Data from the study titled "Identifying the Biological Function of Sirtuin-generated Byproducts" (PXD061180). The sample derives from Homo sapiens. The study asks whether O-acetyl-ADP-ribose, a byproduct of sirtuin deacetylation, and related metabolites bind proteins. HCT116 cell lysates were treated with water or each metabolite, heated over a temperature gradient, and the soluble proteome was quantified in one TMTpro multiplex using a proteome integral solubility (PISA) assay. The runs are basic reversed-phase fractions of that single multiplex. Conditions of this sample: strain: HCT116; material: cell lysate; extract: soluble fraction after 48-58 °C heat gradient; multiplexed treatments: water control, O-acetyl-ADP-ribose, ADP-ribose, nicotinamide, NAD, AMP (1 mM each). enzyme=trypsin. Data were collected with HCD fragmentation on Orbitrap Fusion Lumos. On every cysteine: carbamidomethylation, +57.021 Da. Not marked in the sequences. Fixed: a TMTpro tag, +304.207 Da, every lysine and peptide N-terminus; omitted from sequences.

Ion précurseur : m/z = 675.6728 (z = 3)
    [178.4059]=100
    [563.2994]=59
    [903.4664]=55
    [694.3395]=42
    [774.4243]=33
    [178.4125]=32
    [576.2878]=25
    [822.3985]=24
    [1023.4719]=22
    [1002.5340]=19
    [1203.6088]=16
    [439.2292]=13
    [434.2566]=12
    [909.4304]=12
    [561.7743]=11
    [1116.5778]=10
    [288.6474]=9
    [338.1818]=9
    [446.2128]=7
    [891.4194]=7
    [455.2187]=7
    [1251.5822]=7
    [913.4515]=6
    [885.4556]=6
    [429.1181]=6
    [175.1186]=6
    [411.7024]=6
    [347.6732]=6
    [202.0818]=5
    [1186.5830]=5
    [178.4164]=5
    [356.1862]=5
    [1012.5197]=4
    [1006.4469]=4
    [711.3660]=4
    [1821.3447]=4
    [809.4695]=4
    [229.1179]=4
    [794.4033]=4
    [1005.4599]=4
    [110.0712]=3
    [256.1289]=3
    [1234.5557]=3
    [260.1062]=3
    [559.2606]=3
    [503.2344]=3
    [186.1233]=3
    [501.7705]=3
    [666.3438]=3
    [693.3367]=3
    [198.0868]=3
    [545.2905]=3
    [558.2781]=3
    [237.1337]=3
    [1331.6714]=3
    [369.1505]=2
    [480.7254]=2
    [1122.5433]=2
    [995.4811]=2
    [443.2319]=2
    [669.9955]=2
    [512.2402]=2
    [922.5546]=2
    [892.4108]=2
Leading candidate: EEMQSNVEVVHTYR, 0.99
PTMs: only the fixed ones; Mass error: +0.4 ppm; Bond coverage: 12 of 13; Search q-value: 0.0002; Precursor neutral mass: 2023.997 Da; Order taken from the database: none
Interpreted peaks:
- 563.2994: b2+
- 903.4664: y7+
- 694.3395: b3+
- 774.4243: y6+
- 576.2878: y4+
- 822.3985: b4+
- 1023.4719: b6+
- 1002.5340: y8+
- 1203.6088: y10+
- 439.2292: y3+
- 434.2566: b1+
- 909.4304: b5+
- 1116.5778: y9+
- 288.6474: y4++
- 338.1818: y2+
- 891.4194: b5-H2O+
- 1251.5822: b8+
- 885.4556: y7-H2O+
- 175.1186: y1+
- 202.0818: internal SN
- 1186.5830: y10-NH3+
- 1006.4469: b6-NH3+
- 229.1179: internal VE
- 794.4033: a4+
- 1005.4599: b6-H2O+
- 110.0712: imm(H)
- 1234.5557: b8-NH3+
- 260.1062: internal MQ
- 559.2606: y4-NH3+
- 501.7705: y8++
- 666.3438: y11++
- 545.2905: b2-H2O+
- 558.2781: y4-H2O+
- 237.1337: internal VH
- 1331.6714: y11+
- 1122.5433: b7+
- 995.4811: a6+
- 443.2319: y7-H2O++
- 669.9955: prec-NH3+++
- 892.4108: b5-NH3+